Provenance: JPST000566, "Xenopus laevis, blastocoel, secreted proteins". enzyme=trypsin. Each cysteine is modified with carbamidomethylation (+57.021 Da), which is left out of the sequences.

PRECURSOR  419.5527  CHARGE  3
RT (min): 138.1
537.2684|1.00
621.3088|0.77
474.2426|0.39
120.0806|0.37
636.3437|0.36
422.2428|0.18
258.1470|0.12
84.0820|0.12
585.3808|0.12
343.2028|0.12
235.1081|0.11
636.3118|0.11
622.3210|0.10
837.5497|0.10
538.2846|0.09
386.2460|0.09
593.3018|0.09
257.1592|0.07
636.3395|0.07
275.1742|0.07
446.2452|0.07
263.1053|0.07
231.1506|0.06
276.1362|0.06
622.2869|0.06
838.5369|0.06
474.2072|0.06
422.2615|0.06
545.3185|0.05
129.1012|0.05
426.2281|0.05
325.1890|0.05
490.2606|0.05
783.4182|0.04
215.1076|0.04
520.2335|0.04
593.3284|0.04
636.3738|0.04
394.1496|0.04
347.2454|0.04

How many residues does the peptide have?
The peptide is 10 residues long.

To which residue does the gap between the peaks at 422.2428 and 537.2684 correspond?
The two peaks differ by 115.0256; this matches aspartate (D), residue mass 115.0269.

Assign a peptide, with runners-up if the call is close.
* KVDMFVDFQK [firm]

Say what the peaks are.
m/z 84.0820: K-NH3 immonium
m/z 120.0806: F immonium
m/z 129.1012: y1-H2O
m/z 215.1076: int(VD)
m/z 235.1081: int(DF-CO)
m/z 257.1592: y2-H2O
m/z 258.1470: y2-NH3
m/z 263.1053: int(DF)
m/z 275.1742: y2
m/z 276.1362: int(FQ)
m/z 325.1890: b3-H2O
m/z 343.2028: b3
m/z 394.1496: int(DMF)
m/z 422.2428: y3
m/z 446.2452: a4
m/z 474.2426: b4
m/z 520.2335: y4-NH3
m/z 537.2684: y4
m/z 621.3088: b5
m/z 622.3210: b5 13C
m/z 636.3395: y5
m/z 783.4182: y6

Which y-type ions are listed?
y2, y3, y4, y5 and y6.

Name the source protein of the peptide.
Nodal homolog 3-A (nodal3-a, Q91609), residues 301 to 310; the same sequence is also encoded elsewhere (other genes: 5).